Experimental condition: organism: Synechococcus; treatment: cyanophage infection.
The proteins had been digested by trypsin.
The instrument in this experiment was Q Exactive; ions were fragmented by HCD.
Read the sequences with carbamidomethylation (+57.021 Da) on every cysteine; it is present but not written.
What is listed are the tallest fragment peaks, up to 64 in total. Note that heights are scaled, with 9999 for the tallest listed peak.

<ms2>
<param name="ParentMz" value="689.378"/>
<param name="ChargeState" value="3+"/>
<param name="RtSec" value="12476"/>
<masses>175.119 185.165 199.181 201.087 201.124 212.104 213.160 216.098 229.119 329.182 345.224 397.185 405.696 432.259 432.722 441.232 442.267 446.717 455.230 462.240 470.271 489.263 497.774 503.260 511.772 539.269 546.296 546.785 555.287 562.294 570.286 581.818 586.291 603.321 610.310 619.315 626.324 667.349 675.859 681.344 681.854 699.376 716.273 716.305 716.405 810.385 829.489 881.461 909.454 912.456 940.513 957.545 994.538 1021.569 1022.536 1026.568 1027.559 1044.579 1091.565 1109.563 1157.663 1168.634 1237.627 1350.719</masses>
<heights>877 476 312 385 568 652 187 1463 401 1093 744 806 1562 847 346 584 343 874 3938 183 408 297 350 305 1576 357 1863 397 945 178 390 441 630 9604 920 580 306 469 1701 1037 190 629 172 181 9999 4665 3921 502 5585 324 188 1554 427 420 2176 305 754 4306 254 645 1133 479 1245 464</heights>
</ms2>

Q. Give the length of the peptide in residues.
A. A total of 20 residues.

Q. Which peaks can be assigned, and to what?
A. y1 175.119; VI-CO internal 185.165; AE internal 201.087; IS internal 201.124; NP internal 212.104; VI internal 213.160; SQ internal 216.098; EV internal 229.119; ISQ internal 329.182; y3 345.224; b8-NH3²⁺ 397.185; b8²⁺ 405.696; y4 432.259; ISQL internal 442.267; b9-NH3²⁺ 446.717; b9²⁺ 455.230; y9-H2O²⁺ 470.271; b10-NH3²⁺ 503.260; b10²⁺ 511.772; b5 539.269; y5 546.296; b11²⁺ 555.287; y6-NH3 586.291; y6 603.321; b6 610.310; b12²⁺ 619.315; b13-NH3²⁺ 667.349; b13²⁺ 675.859; b7 681.344; y7-NH3 699.376; y7 716.405; b8 810.385; y8 829.489; a9 881.461; b9 909.454; y9-NH3 940.513; y9 957.545; a10 994.538; b10 1022.536; y10-H2O 1026.568; y10-NH3 1027.559; y10 1044.579; b11-H2O 1091.565; b11 1109.563; y11 1157.663; b12 1237.627; b13 1350.719

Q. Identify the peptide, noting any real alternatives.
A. GRNPNAAEVISQLIGNSGLR (very high)